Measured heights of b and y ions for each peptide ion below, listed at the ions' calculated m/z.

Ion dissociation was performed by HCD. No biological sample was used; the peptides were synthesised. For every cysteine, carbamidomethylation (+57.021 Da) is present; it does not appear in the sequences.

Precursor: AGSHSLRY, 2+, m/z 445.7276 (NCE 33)
129.07 9 b_2
182.08 7 y_1
216.10 3 b_3
338.18 71 y_2
353.16 5 b_4
355.19 16 b_7^2
381.70 22 y_6^2
410.21 30 y_7^2
440.19 4 b_5
451.27 16 y_3
538.30 100 y_4
675.36 27 y_5
762.39 13 y_6
819.41 10 y_7

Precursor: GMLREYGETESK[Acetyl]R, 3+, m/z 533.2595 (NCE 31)
175.12 16 y_1
189.07 9 b_2
216.63 3 y_3^2
331.68 13 y_5^2
345.22 9 y_2
404.19 2 b_7^2
432.26 100 y_3
458.25 10 b_4
468.72 2 b_8^2
519.24 3 b_9^2
561.30 80 y_4
587.30 17 b_5
648.81 20 y_10^2
662.35 86 y_5
705.35 93 y_11^2
750.36 26 b_6
791.39 10 y_6
807.38 48 b_7
848.41 16 y_7
936.42 58 b_8
1011.47 1 y_8
1037.47 7 b_9

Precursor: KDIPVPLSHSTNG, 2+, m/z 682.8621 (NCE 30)
190.08 6 y_2
244.13 30 b_2
291.13 5 y_3
357.21 83 b_3
378.16 4 y_4
406.70 4 y_8^2
454.27 6 b_4
494.28 7 b_9^2
504.76 3 y_10^2
515.22 13 y_5
537.80 8 b_10^2
553.33 34 b_5
561.30 4 y_11^2
588.32 4 b_11^2
602.25 16 y_6
645.35 8 b_12^2
715.34 3 y_7
763.47 5 b_7
812.39 100 y_8
850.50 4 b_8
911.46 7 y_9
987.56 6 b_9
1008.51 71 y_10
1074.59 4 b_10
1121.59 6 y_11
1236.62 7 y_12

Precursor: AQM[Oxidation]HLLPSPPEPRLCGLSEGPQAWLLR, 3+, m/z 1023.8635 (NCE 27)
175.12 8 y_1
200.10 8 b_2
347.14 6 b_3
484.20 14 b_4
597.28 44 b_5
710.37 58 b_6
894.45 3 b_8
927.00 36 y_16^2
940.54 14 y_8
1088.56 11 b_10
1132.09 6 y_20^2
1180.61 100 y_21^2
1217.60 8 b_11
1237.15 39 y_22^2
1293.70 11 y_23^2

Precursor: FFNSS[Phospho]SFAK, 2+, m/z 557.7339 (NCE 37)
147.11 100 y_1
218.15 54 y_2
295.14 29 b_2
365.22 20 y_3
452.25 67 y_4
820.32 10 y_7